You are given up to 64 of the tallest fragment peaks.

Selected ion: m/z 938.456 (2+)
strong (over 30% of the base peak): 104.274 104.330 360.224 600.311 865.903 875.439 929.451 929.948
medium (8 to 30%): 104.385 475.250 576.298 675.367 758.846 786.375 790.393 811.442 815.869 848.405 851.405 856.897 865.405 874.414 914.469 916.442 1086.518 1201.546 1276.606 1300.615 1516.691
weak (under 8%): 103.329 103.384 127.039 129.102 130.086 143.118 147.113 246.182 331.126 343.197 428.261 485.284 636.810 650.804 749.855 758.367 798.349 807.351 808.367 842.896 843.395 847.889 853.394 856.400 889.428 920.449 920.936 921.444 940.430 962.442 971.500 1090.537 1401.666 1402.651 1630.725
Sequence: AVTRGDGEKGDDVTDNVK - very strong
Bonds covered: 14 of 17; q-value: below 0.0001; Order not fixed by the main ion series: A1-V2, T3-R4, G7-E8
Interpreted peaks: 129.102 (y1-H2O+); 130.086 (y1-NH3+); 143.118 (a2+); 147.113 (y1+); 246.182 (y2+); 331.126 (internal TDN); 343.197 (y3-NH3+); 360.224 (y3+); 428.261 (b4+); 475.250 (y4+); 485.284 (b5+); 576.298 (y5+); 600.311 (b6+); 650.804 (b13++); 675.367 (y6+); 758.846 (b15++); 786.375 (b8+); 790.393 (y7+); 807.351 (b16-NH3++); 815.869 (b16++); 853.394 (y16++); 856.400 (b17-H2O++); 856.897 (b17-NH3++); 865.405 (b17++); 865.903 (b17++ M+1); 914.469 (b9+); 929.451 (parent-H2O++); 929.948 (parent-NH3++); 962.442 (y9+); 971.500 (b10+); 1086.518 (b11+); 1090.537 (y10+); 1201.546 (b12+); 1276.606 (y12+); 1300.615 (b13+); 1401.666 (b14+); 1516.691 (b15+); 1630.725 (b16+)

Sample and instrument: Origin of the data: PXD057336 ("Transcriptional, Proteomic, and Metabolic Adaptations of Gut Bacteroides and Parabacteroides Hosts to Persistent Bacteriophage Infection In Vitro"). Peptides were generated by digestion with trypsin. Fragmentation was carried out by HCD, with Orbitrap Exploris 480 as the instrument.